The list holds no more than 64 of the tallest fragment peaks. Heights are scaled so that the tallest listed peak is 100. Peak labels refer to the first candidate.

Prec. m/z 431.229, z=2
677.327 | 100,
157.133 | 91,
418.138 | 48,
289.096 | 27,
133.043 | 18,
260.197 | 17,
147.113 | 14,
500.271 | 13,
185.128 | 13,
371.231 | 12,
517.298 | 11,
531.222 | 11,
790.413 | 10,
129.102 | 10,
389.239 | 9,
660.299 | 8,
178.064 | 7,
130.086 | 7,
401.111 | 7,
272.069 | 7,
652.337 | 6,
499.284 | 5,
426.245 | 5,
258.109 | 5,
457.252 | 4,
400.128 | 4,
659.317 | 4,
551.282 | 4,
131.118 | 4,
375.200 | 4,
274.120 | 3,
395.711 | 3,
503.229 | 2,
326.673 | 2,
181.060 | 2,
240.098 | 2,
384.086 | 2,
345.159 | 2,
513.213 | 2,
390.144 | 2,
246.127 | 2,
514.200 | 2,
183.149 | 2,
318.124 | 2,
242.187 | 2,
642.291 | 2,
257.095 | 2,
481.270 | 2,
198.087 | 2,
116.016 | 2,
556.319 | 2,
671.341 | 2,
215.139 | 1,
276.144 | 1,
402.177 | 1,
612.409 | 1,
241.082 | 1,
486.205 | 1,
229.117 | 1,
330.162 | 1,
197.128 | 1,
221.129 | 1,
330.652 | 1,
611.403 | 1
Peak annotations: 129.102 -> y1-H2O; 130.086 -> y1-NH3; 133.043 -> imm(C(cam)); 147.113 -> y1; 157.133 -> a2; 185.128 -> b2; 240.098 -> internal QE-H2O; 242.187 -> y2-H2O; 246.127 -> internal LC[Carbamidomethyl]-CO; 258.109 -> internal QE; 260.197 -> y2; 274.120 -> internal LC[Carbamidomethyl]; 289.096 -> internal C[Carbamidomethyl]Q; 330.162 -> y5-H2O++; 330.652 -> y5-NH3++; 345.159 -> b3; 371.231 -> y3-H2O; 389.239 -> y3; 395.711 -> y6++; 400.128 -> internal C[Carbamidomethyl]QE-H2O; 402.177 -> internal LC[Carbamidomethyl]Q; 418.138 -> internal C[Carbamidomethyl]QE; 499.284 -> y4-H2O; 500.271 -> y4-NH3; 517.298 -> y4; 531.222 -> internal LC[Carbamidomethyl]QE; 659.317 -> y5-H2O; 660.299 -> y5-NH3; 677.327 -> y5; 790.413 -> y6
Peptide candidates:
1. ALC[Carbamidomethyl]QELK (prob. 0.99)
Intensity explained: 83%
Backbone bonds with an ion: 6 of 6
Precursor neutral mass: 860.443 Da
Order not shown by the fragments: none

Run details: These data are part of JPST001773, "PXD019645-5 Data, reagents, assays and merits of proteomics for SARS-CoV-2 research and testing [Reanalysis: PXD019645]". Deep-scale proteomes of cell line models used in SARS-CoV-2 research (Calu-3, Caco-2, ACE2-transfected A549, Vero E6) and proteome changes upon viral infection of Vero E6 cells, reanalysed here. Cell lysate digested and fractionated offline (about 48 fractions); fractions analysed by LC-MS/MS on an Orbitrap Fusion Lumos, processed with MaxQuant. Digest: trypsin. These spectra were measured on Orbitrap Fusion Lumos.